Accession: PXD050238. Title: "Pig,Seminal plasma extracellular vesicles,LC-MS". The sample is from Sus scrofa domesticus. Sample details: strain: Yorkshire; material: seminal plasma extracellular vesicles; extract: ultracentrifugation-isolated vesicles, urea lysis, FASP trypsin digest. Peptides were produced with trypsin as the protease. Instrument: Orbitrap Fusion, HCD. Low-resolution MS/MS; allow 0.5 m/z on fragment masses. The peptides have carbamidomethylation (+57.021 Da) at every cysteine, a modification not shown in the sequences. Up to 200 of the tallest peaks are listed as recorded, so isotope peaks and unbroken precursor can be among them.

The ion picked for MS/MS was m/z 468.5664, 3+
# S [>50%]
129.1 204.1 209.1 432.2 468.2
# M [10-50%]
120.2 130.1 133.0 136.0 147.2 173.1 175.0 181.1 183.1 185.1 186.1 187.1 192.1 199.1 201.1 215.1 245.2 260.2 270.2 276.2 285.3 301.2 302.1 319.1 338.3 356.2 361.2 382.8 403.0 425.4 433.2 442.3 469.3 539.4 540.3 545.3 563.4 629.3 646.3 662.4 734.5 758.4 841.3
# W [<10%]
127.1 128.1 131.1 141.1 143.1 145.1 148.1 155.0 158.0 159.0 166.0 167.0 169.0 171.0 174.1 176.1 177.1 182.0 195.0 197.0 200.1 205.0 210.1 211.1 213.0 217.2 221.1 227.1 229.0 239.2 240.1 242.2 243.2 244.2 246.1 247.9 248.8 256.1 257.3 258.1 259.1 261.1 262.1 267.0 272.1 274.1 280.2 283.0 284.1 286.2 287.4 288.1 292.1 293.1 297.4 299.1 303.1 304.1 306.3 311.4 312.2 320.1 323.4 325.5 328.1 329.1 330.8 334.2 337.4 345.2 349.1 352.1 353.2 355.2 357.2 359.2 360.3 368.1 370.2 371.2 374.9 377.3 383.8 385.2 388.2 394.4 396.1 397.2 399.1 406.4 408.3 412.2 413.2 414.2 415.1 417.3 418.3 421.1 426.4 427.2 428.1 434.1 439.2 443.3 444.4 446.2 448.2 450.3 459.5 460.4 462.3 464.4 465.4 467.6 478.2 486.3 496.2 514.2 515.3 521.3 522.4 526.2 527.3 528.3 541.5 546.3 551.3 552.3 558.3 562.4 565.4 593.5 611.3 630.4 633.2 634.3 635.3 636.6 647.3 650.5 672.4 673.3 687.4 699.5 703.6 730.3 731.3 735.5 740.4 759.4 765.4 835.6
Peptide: AHFGTDETILDGK (0.99)
Modifications: none; Molecular formula: C61H94N16O22; Intensity explained: 24%; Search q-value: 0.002; Taxon: Sus scrofa; Residues the ladder does not order: A1-H2, D6-E7
Peak identities:
ion	m/z
y1-H2O	129.1
y1	147.2
a2	181.1
y2	204.1
b2	209.1
y3	319.1
a3	328.1
b3	356.2
b3 iso1	357.2
b4	413.2
y4	432.2
y4 iso1	433.2
b5	514.2
y5	545.3
y5 iso1	546.3
b6 or b12(2+)	629.3
y6	646.3
y6 iso1	647.3
y7-NH3 or b7	758.4